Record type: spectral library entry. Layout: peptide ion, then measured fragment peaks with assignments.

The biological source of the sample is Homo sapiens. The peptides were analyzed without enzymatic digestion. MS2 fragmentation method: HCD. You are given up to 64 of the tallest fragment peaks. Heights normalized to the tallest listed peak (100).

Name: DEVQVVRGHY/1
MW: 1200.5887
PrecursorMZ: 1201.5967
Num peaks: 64
110.071 6 immonium H
129.102 3
133.507 34
133.520 11
138.055 3
178.260 10
195.089 9 int. GH
228.134 15 int. VQ
239.149 3
245.077 16 b2
301.129 3 y2-H2O
306.168 3
319.141 14 y2
327.205 5 int. VQV
334.165 3
344.146 19 b3
352.172 3
376.162 19 y3
405.237 5
433.231 4
472.204 31 b4
515.234 18
532.260 9 y4
543.282 3
553.264 3 b5-H2O
571.273 29 b5
614.304 16 y5-NH3
631.335 9 y5
640.407 4
670.333 8 b6
711.418 5
713.373 8 y6-NH3
730.403 6 y6
742.459 3
776.450 3
798.446 11 a7
826.443 41 b7
841.421 9
855.470 8 a8
858.457 5 y7
866.441 5 b8-NH3
883.461 12 b8
901.467 13
905.493 6
923.512 6
940.504 5 y8-NH3
957.527 47 y8
975.499 8
976.528 8
992.528 36 a9
1003.497 12 b9-NH3
1020.524 56 b9
1038.535 68
1068.564 4 y9-H2O
1069.546 4 y9-NH3
1086.571 100 y9
1101.629 4
1103.628 4
1140.591 10
1159.583 6
1166.558 7
1167.541 5
1183.583 18 precursor-H2O
1184.571 97 precursor-NH3
Confidence: secure

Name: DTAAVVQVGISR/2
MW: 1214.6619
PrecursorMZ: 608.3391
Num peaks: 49
110.071 4
120.081 6
127.607 4
129.103 6
136.061 6
136.076 6
144.065 10
178.266 33
189.087 16 a2
195.285 9
199.071 29 b2-H2O
201.123 38 int. IS
217.081 21 b2
229.118 35
270.108 58 b3-H2O
275.765 9
288.119 44 b3
355.722 10
359.156 60 b4
404.491 10
432.257 18 y4
437.749 12
494.285 14
512.421 11
526.981 12
531.321 24 y5
570.374 20
598.882 14
599.374 25
599.896 16
603.227 11
657.404 30
659.383 51 y6
758.453 100 y7
786.463 14
790.288 11
791.317 10
857.522 81 y8
859.669 10
873.479 71
874.471 19
914.113 10
921.127 12
928.562 46 y9
954.643 10
986.569 15
999.592 25 y10
1011.720 12
1129.984 11
Confidence: secure

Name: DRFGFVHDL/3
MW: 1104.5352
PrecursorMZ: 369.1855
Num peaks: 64
110.063 1
110.071 28 immonium H
120.081 100 immonium F
120.090 1
129.102 2
136.075 2
138.066 2
164.118 1
165.054 1
166.061 11
167.055 2
177.102 3 int. FG-CO
178.254 3
178.273 3
181.109 2
183.114 1
205.097 2 int. FG
209.139 6 int. VH-CO
213.088 2
219.151 1
220.108 8
229.130 1
235.083 1
237.135 28 int. VH
247.131 2 y2
248.977 1
253.093 19 int. HD
255.109 35 b2-NH3
271.105 3
272.136 27 b2
272.170 1
284.134 2
298.154 2
299.063 1
309.094 5
321.202 1
334.152 1
335.632 1
352.162 12 int. VHD
361.198 3 int. RFG
372.167 1
374.183 1
384.188 26 y3
389.193 4
391.210 6 a3
397.069 1
416.204 2
419.202 9 b3
432.235 1
448.230 13 a4
459.202 1 b4-NH3
476.225 35 b4
483.257 12 y4
499.228 2 int. FVHD
552.690 1
595.296 6 a5
623.295 3 b5
630.326 2 y5
661.190 1
694.369 3 a6
722.362 3 b6
810.245 1
948.125 1
1078.111 1
Confidence: secure